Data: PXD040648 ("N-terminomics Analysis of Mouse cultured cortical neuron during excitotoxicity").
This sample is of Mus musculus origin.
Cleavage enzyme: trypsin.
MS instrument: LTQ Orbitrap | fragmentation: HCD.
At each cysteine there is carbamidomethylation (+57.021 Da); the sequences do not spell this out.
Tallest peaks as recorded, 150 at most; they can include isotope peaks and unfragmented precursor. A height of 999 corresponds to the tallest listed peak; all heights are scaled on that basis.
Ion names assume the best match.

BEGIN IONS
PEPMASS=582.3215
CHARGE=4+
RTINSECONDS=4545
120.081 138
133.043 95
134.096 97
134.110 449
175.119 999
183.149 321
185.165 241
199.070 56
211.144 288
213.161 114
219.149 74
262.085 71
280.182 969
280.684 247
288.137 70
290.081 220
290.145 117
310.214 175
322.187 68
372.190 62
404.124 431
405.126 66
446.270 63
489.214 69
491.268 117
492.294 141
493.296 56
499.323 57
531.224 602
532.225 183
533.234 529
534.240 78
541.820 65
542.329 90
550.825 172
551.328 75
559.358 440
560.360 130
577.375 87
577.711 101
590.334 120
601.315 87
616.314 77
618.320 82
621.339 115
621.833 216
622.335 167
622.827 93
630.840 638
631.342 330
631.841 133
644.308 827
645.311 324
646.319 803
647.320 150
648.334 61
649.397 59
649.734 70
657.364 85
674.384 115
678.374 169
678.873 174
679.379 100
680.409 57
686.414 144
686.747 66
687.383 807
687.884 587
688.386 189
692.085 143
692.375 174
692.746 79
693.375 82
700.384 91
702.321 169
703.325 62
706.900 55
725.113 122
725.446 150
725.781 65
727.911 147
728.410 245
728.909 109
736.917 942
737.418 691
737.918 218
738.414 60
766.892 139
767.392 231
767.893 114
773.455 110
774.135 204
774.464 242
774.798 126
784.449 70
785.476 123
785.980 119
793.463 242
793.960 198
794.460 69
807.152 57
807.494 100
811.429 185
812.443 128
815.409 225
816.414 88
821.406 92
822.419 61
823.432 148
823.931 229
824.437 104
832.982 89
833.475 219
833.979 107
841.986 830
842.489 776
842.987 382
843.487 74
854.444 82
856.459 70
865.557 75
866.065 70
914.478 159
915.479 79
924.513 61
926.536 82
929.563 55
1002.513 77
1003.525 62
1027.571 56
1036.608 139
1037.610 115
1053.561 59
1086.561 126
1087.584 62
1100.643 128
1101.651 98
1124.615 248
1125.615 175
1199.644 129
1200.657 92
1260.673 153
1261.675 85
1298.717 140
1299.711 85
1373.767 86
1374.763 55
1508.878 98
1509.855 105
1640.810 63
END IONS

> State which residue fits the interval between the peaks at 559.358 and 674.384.
The spacing comes out at 115.026. That corresponds to aspartate (D), residue mass 115.027.

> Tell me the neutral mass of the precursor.
2325.257 Da, obtained as 4 × (m/z − 1.00728).

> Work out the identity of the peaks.
175.12 (y_1), 290.15 (y_2), 446.27 (y_3), 559.36 (y_4), 280.18 (y_4++), 674.38 (y_5), 773.46 (y_6), 1100.64 (y_9), 550.83 (y_9++), 1260.67 (y_10), 630.84 (y_10++), 1373.77 (y_11), 687.38 (y_11++), 736.92 (y_12++), 793.46 (y_13++), 841.99 (y_14++), 288.14 (b_2), 531.22 (b_4), 644.31 (b_5), 854.44 (b_7), 542.33 (y_4-NH3), 541.82 (y_9-H2O++), 621.83 (y_10-H2O++), 678.37 (y_11-H2O++), 678.87 (y_11-NH3++), 727.91 (y_12-H2O++), 728.41 (y_12-NH3++), 784.45 (y_13-H2O++), 832.98 (y_14-H2O++), 833.48 (y_14-NH3++), 616.31 (a_5), 183.15 (int. IP-CO), 185.17 (int. IV-CO), 211.14 (int. IP), 213.16 (int. IV), 262.09 (int. CE-CO), 290.08 (int. CE), 310.21 (int. PIV), 404.12 (int. CEN), 133.04 (Imm-C(cam)), 280.68 (y_4++ 13C), 405.13 (int. CEN 13C), 532.23 (b_4 13C), 551.33 (y_9++ 13C), 560.36 (y_4 13C), 622.34 (y_10-H2O++ 13C), 631.34 (y_10++ 13C), 631.84 (y_10++ 13C2), 645.31 (b_5 13C), 679.38 (y_11-NH3++ 13C), 687.88 (y_11++ 13C), 688.39 (y_11++ 13C2), 728.91 (y_12-NH3++ 13C), 737.42 (y_12++ 13C), 737.92 (y_12++ 13C2), 738.41 (y_12++ 13C3), 793.96 (y_13++ 13C), 794.46 (y_13++ 13C2), 833.98 (y_14-NH3++ 13C), 842.49 (y_14++ 13C), 842.99 (y_14++ 13C2), 843.49 (y_14++ 13C3), 1101.65 (y_9 13C), 1261.68 (y_10 13C), 1374.76 (y_11 13C)

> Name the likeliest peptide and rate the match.
[Dimethyl]-VCENIPIVLCGNK[Dimethyl]VDIK[Dimethyl]DR 0.90

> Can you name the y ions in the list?
y1, y2, y3, y4, y5, y6, y9, y10, y11, y12, y13 and y14.

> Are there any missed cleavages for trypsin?
The peptide contains none.

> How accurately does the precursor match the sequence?
The error is +0.9 ppm relative to the theoretical m/z of 582.3210.

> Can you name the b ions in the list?
b2, b4, b5 and b7.